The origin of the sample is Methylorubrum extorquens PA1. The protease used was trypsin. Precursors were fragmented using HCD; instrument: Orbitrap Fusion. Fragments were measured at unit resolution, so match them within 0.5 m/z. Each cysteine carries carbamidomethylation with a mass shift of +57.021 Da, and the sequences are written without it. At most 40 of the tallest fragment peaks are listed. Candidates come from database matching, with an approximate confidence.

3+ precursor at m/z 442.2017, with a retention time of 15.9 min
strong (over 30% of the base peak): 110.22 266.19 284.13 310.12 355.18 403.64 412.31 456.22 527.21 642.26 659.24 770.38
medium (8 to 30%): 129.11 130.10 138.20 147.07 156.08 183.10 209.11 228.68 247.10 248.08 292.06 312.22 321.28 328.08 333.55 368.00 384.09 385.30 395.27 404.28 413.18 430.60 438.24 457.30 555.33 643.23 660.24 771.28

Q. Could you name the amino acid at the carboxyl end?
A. The residue is lysine (K).

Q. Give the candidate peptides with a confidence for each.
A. (pyro)-QYHDDQVTAHK, probability 99%

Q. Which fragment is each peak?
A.
ion	m/z
imm H	110.22
y1-18	129.11
y1	147.07
y4(2+) or y6(3+)	228.68
a2	247.10
y2-18	266.19
y2	284.13
y3	355.18
a3	384.09
y4-18	438.24
y4	456.22
b4	527.21
y5	555.33
b5	642.26
b5 M+1	643.23
b6	770.38
b6 M+1	771.28

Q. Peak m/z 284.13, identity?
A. The ion y2 gives the peak at m/z 284.13; it corresponds to the last 2 residues (HK), charge 1+.

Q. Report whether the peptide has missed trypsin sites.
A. It has none.

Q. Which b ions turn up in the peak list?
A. b4, b5 and b6.

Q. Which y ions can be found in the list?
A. y1, y2, y3, y4 and y5.